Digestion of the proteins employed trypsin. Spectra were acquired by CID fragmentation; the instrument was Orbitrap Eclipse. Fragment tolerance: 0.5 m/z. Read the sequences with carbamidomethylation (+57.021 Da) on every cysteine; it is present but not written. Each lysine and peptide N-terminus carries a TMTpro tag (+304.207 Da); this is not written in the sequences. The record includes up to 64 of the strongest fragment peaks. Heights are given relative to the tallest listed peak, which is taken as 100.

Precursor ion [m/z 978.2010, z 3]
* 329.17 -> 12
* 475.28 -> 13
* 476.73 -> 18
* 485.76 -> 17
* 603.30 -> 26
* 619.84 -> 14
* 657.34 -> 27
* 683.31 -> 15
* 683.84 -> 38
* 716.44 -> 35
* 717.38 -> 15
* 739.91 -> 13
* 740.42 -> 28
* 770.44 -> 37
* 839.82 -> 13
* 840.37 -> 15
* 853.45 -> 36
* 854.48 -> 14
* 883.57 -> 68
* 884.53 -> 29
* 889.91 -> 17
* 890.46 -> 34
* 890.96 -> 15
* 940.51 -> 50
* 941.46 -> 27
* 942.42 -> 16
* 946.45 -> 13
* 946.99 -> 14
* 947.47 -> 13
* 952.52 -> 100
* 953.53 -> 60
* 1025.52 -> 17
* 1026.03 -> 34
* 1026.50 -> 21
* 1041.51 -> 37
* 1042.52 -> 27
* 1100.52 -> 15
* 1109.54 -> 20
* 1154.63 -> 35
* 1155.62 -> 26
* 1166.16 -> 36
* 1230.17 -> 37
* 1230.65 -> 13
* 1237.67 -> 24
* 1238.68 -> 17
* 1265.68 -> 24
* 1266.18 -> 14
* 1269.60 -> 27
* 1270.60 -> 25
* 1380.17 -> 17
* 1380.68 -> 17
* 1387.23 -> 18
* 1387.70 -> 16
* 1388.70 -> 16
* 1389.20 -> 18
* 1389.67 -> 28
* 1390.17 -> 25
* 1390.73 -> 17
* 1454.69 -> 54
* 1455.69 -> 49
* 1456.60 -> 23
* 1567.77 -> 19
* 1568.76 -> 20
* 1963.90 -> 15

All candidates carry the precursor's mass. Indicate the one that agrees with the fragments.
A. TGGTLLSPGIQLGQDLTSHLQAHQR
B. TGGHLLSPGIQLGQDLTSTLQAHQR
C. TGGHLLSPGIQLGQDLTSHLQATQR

C = TGGHLLSPGIQLGQDLTSHLQATQR. Matched b and y ions by option: 4 for A, 20 for B and 26 for C.

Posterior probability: 99%
Identified fragments: y4 475.28, y5 603.30, y6 716.44, y7 853.45, y8 940.51, y9 1041.51, y10 1154.63, y11 1269.60, y13 1454.69, y14 1567.77, y19²⁺ 1026.03, b4 657.34, b4²⁺ 329.17, b5 770.44, b6 883.57, b10 1237.67, b10²⁺ 619.84, b11²⁺ 683.84, b12²⁺ 740.42, b15²⁺ 890.46, b16²⁺ 946.99, b19²⁺ 1109.54, b21²⁺ 1230.17, b22²⁺ 1265.68, b24²⁺ 1380.17, y12-NH3 1380.68, b7-H2O 952.52, b7²⁺ or y13³⁺ 485.76, y6 iso1 717.38, y7 iso1 854.48, b6 iso1 884.53, y8 iso1 941.46, b7-H2O iso1 953.53, y9 iso1 1042.52, y10 iso1 1155.62, b10 iso1 1238.68, y11 iso1 1270.60, y13 iso1 1455.69, y14 iso1 1568.76